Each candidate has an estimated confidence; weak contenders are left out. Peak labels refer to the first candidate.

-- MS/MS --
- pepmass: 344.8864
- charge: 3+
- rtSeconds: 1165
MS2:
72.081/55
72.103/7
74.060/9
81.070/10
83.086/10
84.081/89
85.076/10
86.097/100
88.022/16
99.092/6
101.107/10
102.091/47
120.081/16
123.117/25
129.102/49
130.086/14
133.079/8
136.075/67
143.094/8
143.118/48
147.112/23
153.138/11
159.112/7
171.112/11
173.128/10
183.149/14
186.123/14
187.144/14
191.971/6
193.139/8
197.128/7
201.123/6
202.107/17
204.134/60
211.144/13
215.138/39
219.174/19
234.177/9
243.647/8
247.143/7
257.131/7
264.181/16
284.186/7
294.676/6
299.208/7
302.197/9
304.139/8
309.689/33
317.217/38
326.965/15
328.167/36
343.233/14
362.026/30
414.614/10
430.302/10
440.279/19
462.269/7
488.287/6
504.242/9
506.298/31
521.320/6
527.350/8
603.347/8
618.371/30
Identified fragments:
- y1, 147.112
- y1++, 74.060
- y2, 204.134
- y3, 317.217
- y3++, 159.112
- y4, 430.302
- y5, 527.350
- y5++, 264.181
- b3, 343.233
- b4, 506.298
- b5, 603.347
- y1-H2O, 129.102
- y1-NH3, 130.086
- y2-H2O, 186.123
- y3-H2O, 299.208
- b4-H2O, 488.287
- a1, 101.107
- immonium K-NH3, 84.081
- immonium L/I, 86.097
- immonium Y, 136.075
Putative peptide: KTLYPIIGK (prob. 99%)
Formula: C50H85N11O12
Mass error: -0.5 ppm
Bonds covered: 6 of 8
Source protein: ATP-binding cassette sub-family D member 2 (ABCD2, Q9UBJ2)
Precursor neutral mass: 1031.637 Da
Order not fixed by the main ion series: K1-L3

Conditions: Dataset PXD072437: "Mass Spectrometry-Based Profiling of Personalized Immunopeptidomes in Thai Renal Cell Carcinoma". The analysed material came from Homo sapiens. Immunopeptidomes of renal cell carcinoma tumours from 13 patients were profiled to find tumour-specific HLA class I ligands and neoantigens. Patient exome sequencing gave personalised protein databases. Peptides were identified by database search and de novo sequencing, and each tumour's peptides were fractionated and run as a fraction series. Sample details: material: kidney tumour tissue; clinical group: renal cell carcinoma; extract: HLA class I immunopeptides (W6/32 immunoprecipitation); fraction: 2. The peptides were not produced by a protease digestion step. These spectra were measured on Q Exactive HF.